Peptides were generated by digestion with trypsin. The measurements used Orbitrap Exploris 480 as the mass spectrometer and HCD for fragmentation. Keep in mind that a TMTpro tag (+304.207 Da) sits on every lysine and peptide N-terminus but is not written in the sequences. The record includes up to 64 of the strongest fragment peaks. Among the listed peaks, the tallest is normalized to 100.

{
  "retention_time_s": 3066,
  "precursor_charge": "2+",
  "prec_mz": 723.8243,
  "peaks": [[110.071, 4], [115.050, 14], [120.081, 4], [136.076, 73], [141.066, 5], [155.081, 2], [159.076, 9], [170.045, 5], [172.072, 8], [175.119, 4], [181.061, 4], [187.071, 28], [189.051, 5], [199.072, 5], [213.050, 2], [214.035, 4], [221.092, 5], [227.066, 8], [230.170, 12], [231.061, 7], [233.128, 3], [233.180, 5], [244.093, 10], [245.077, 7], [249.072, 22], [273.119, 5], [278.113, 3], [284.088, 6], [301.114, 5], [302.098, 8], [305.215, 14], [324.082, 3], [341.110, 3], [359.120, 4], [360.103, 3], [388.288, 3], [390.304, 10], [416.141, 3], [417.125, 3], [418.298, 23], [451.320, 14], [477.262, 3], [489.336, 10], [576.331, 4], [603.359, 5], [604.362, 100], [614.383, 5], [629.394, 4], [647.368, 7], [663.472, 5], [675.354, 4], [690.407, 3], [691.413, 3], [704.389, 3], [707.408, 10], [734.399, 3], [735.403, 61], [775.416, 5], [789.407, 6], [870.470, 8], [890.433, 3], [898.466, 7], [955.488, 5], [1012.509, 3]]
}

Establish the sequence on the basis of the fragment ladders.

The precursor appears at m/z 723.8243 with charge 2+; its neutral mass is 1445.634 Da.

b ions in order from the N-terminus, measured from a proton (1.007):
b1 418.298: +417.291 = L/I with the terminal +304.21
b2 489.336: +71.038 = A
b3 604.362: +115.026 = D
b4 735.403: +131.041 = M
b5 898.466: +163.063 = Y
b6 955.488: +57.022 = G
b7 1012.509: +57.021 = G
Interval from the last b ion to the full peptide (MH+ less H2O): 416.12 = a gap, left open

The steps fix LADMYGG{416.12}, where a mass stands for residues that they leave open. I and L are not distinguished.

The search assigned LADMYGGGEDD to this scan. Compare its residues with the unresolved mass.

- GEDD: calculated 416.118, observed 416.12
Its calculated mass is 1445.631 Da, and the precursor gives 1445.634.

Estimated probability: 99%
Explained peaks: int(GG) = 115.050, Y immonium = 136.076, int(AD-28) = 159.076, int(GGG) = 172.072, int(AD) = 187.071, int(YG) = 221.092, int(ED-18) = 227.066, y2-18 = 231.061, int(GGE) = 244.093, int(ED) = 245.077, y2 = 249.072, int(YGG) = 278.113, int(GED-18) = 284.088, int(GGGE) = 301.114, int(GED) = 302.098, whole tag = 305.215, int(GGED) = 359.120, y3-18 = 360.103, a1 = 390.304, y4-18 = 417.125, b1 = 418.298, b2 = 489.336, b3 = 604.362, a4 = 707.408, b4 = 735.403, a5 = 870.470, b5 = 898.466, b6 = 955.488, b7 = 1012.509